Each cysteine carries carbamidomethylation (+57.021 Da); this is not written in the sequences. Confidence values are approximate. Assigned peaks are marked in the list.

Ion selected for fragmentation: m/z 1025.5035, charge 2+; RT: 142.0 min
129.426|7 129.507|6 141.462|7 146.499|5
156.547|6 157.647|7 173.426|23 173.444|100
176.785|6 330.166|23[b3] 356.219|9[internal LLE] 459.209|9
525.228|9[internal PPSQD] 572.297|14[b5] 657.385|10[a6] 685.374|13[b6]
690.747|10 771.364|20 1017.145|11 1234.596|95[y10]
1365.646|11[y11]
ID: TDLLELMPPSQDFVWMK
Confidence in the match: 0.90
Monoisotopic mass: 2048.9951 Da; Mass error: -1.3 ppm; Bonds covered: 4 of 16; Protein: HAUS augmin-like complex subunit 4 (Haus4, Q8BFT2); Protein's organism: Mus musculus; Order not shown by the fragments: T1-L3, L4-E5, P8-K17

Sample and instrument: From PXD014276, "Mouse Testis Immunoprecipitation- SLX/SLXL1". The sample originates from Mus musculus. Digestion was done with trypsin. Which fragmentation method? HCD.